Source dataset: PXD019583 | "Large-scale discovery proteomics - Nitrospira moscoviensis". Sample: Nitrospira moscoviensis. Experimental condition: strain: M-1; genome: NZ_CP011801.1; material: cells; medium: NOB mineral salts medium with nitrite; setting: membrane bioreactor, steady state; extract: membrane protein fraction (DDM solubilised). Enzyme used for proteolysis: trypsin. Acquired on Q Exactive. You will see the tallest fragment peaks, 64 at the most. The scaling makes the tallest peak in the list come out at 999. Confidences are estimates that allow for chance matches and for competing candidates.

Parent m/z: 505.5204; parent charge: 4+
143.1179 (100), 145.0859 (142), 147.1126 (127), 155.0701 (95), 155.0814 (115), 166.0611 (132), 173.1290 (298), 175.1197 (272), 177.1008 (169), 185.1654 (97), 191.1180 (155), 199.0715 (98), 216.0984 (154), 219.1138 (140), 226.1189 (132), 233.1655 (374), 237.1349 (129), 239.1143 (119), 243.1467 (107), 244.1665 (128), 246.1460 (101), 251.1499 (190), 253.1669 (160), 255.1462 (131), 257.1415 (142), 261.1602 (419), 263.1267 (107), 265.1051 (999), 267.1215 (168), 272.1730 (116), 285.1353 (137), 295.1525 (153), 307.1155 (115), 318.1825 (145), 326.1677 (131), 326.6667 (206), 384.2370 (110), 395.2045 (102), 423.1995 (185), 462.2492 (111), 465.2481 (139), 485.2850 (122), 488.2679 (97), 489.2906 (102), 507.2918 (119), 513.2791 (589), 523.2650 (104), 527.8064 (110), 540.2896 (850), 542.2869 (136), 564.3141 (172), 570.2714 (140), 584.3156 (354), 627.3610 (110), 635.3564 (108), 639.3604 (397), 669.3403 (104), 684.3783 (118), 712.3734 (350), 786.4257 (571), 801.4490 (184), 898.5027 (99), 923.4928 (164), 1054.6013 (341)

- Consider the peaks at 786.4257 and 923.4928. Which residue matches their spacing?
  The peaks are 137.0671 apart, matching histidine (H) with residue mass 137.0589.

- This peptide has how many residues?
  19 residues in total.

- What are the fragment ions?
  175.1197 y1 +R, 272.1730 y2 +P, 540.2896 y5 +PGN, 639.3604 y6 +V, 786.4257 y7 +F, 923.4928 y8 +H, 462.2492 y8++, 384.2370 b3 +LRN, 513.2791 b4 +E, 257.1415 b4++, 584.3156 b5 +A, 712.3734 b7 +AG, 255.1462 y2-NH3, 523.2650 y5-NH3, 253.1669 b2-NH3, 485.2850 a4, 684.3783 a7, 423.1995 GDIH internal

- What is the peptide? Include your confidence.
  LRNEAAGVGDIHFVPGNPR (confidence 0.99)

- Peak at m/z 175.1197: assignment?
  m/z 175.1197 = y1; the last residue (R), charge 1+.

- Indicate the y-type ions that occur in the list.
  y1, y2, y5, y6, y7 and y8.